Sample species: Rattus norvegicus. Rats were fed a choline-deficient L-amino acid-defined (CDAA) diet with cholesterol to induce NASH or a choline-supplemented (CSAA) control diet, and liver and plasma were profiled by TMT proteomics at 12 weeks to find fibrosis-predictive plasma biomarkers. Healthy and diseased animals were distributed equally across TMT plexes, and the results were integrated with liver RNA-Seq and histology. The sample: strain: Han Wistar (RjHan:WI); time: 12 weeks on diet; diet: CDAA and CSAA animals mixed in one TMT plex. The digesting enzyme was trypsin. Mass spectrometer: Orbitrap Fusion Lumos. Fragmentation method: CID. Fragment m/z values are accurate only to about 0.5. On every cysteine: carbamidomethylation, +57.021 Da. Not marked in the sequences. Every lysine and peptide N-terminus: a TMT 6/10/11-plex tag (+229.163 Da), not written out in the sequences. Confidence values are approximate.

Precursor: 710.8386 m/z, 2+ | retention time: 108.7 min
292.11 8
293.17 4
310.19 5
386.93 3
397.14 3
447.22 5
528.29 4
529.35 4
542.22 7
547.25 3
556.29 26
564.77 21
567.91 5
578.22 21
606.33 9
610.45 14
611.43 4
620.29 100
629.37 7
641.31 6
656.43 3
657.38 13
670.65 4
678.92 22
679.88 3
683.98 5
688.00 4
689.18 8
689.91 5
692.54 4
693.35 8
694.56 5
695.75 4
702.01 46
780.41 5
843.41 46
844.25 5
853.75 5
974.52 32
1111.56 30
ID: SGPGLSDMHQY, 0.99
Mods: only the fixed ones
Formula: C58[13C]4H94N15[15N]O20S
Calculated mass: 1419.6656 Da
Precursor error: -2.0 ppm
Intensity explained: 67%
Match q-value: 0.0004
Precursor neutral mass: 1419.663 Da
Peptide ends: one end was not made by the enzyme
Order not fixed by the main ion series: S1-G4
Annotation: b10++ (620.29), prec-H2O++ (702.01), b7 (843.41), b8 (974.52), b9 (1111.56), b9++ (556.29), y4 (578.22), y2-H2O (292.11), y5 (693.35), b5 (641.31), y3 (447.22), y2 (310.19), y6 (780.41), b7 isotope (844.25), b4 (528.29)